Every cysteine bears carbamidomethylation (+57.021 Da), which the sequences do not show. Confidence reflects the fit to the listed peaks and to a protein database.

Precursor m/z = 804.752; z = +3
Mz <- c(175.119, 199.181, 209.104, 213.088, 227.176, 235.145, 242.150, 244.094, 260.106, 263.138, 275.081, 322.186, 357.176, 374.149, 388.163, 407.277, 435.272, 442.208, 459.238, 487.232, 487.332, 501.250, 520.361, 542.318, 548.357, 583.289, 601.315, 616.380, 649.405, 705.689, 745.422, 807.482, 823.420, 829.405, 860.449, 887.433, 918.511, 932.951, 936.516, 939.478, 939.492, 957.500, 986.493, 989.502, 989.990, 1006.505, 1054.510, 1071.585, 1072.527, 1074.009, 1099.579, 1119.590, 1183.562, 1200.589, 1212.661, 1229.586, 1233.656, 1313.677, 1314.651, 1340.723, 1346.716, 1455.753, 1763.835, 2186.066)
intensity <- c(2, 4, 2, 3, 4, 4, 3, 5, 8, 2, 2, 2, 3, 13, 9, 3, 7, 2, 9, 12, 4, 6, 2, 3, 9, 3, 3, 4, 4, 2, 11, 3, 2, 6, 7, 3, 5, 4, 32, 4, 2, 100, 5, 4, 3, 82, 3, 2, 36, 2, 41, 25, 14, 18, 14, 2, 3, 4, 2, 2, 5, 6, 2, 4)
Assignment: ILAHITGTEYLQDPDEEALRK (prob. 0.99)
Share of listed intensity explained: 62%
Backbone bonds with an ion: 14 of 20
Protein: LIM domain-binding protein 3b isoform X1 (ldb3b, A0A8M2B2Z1)
Location: 255-275
Precursor neutral mass: 2411.234 Da
Stretches of unproven order: G7-E9, A18-K21
Peaks accounted for: 199.18 -> a(2), 209.10 -> AH internal, 213.09 -> DP internal, 227.18 -> b(2), 242.15 -> LQ internal, 244.09 -> QD internal, 322.19 -> LAH internal, 357.18 -> LQD internal, 407.28 -> a(4), 435.27 -> b(4), 487.33 -> y(4), 520.36 -> a(5), 548.36 -> b(5), 616.38 -> y(5), 649.41 -> b(6), 705.69 -> y(18)^3, 745.42 -> y(6), 860.45 -> y(7), 918.51 -> b(9)-H2O, 932.95 -> y(16)^2, 936.52 -> b(9), 939.49 -> y(8)-H2O, 957.50 -> y(8), 989.50 -> y(17)^2, 1054.51 -> y(9)-H2O, 1071.59 -> a(10), 1072.53 -> y(9), 1099.58 -> b(10), 1183.56 -> y(10)-NH3, 1200.59 -> y(10), 1212.66 -> b(11), 1313.68 -> y(11), 1340.72 -> b(12), 1455.75 -> b(13), 1763.84 -> y(15), 2186.07 -> y(19)

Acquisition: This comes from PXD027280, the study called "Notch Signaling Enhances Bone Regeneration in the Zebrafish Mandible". Derived from Danio rerio. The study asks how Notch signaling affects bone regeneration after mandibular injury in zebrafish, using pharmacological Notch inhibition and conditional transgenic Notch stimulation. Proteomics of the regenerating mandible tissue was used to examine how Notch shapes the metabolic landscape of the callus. Conditions of this sample: material: regenerating mandible tissue. Proteins were subjected to digestion with trypsin. Mass spectrometer: Q Exactive HF. Processing: isotope clusters collapsed and converted to charge 1; other peaks left as measured.